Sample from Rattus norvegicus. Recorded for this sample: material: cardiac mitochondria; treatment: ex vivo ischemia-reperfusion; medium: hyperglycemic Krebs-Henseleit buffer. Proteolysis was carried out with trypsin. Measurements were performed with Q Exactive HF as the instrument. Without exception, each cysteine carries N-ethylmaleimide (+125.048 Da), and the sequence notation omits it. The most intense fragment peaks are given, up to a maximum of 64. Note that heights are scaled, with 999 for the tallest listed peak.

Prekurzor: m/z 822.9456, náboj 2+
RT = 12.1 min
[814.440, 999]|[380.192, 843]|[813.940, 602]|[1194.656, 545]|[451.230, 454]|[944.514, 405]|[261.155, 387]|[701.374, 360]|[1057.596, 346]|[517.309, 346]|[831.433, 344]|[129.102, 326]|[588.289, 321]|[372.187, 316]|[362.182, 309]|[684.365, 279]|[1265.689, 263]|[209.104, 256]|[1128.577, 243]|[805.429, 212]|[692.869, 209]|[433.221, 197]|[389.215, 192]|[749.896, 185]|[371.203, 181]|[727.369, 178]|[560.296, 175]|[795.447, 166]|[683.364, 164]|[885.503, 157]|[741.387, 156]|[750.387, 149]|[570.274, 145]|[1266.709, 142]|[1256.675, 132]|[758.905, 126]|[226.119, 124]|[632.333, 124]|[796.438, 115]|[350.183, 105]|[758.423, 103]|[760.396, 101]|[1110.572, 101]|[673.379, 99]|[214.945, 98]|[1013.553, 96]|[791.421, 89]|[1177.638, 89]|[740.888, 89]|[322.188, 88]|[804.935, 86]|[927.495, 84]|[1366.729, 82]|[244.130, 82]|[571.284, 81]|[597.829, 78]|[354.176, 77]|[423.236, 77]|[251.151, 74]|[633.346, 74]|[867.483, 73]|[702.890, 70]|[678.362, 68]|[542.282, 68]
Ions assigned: precursor-NH3++ 814.440, b3 380.192, precursor-H2O++ 813.940, y10 1194.656, b4 451.230, y8 944.514, y2 261.155, b6 701.374, y9 1057.596, y4 517.309, y7 831.433, y1-H2O 129.102, b5 588.289, y3-NH3 372.187, b3-H2O 362.182, b12-NH3++ 684.365, y11 1265.689, internal-HA 209.104, b10 1128.577, b12++ 692.869, b4-H2O 433.221, y3 389.215, b13++ 749.896, y3-H2O 371.203, a5 560.296, b6-H2O 683.364, b8 885.503, b13-NH3++ 741.387, b5-H2O 570.274, b11 1256.675, y5 632.333, b7-H2O 796.438, y13++ 758.423, y6 760.396, b10-H2O 1110.572, a6 673.379, b9 1013.553, y10-NH3 1177.638, b13-H2O++ 740.888, internal-LHA 322.188, y8-NH3 927.495, b12-H2O 1366.729, y2-NH3 244.130, y10++ 597.829, a4 423.236, internal-LH 251.151, y11++ 633.346, b8-H2O 867.483
Candidate: ELHAHLLAQDKQNK
How sure: almost certain
Chemical formula: C71H117N23O22; Error: +1.4 ppm; Explained intensity: 86%; Backbone bonds with an ion: 12 of 13; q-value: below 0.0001; Source protein: Carnitine O-palmitoyltransferase 2, mitochondrial (Cpt2, P18886); Position in protein: 94-107; Taxon: Rattus norvegicus; Precursor neutral mass: 1643.877 Da